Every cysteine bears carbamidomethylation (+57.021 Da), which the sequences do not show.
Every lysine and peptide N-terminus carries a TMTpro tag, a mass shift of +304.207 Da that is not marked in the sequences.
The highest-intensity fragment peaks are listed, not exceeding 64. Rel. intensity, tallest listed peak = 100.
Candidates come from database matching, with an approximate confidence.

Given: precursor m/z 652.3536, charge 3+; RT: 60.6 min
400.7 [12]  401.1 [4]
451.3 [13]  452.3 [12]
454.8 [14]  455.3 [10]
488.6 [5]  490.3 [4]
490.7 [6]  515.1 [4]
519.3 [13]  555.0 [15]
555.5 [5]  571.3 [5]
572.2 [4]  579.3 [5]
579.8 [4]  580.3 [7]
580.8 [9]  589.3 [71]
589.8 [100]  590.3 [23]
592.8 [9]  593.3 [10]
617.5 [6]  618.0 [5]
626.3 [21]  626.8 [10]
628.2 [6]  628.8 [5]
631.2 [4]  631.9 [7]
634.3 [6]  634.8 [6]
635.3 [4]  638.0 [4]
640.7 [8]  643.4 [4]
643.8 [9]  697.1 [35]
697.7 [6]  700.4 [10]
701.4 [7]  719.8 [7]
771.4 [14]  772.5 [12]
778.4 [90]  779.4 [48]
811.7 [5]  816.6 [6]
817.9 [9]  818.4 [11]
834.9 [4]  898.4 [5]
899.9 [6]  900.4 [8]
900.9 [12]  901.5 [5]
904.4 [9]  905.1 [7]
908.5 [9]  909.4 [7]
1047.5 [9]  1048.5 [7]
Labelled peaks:
571.3 y_5
700.4 y_6 +E
771.4 y_7 +A
908.5 y_8 +H
454.8 y_8²⁺
490.3 y_9²⁺ +A
589.8 y_11²⁺ +PT
778.4 b_5
1047.5 b_8 +PTA
592.8 b_9²⁺ +H
779.4 b_5 M+1
909.4 y_8 M+1
1048.5 b_8 M+1
Plausible peptides:
1) EATGDPTAHAEVLALR (good, 90%)
Calculated mass: 1954.0444 Da
Precursor mass error: -2.8 ppm
Explained intensity: 40%
Bonds covered: 6 of 15
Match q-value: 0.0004
From protein: tRNA-specific adenosine deaminase (tadA, A0A291QBU6)
Species: Streptomyces formicae
Precursor neutral mass: 1954.039 Da
Order taken from the database: E1-D5, P6-T7, V12-R16

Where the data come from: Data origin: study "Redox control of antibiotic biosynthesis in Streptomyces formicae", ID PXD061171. The sample was prepared from Streptomyces formicae. Experimental condition: material: whole-cell biomass; medium: SFM agar; time: 5 days growth. Proteins were subjected to digestion with trypsin. Peptides were fragmented with CID and the spectra were recorded on Orbitrap Eclipse. Expect fragment mass errors of up to 0.5 m/z.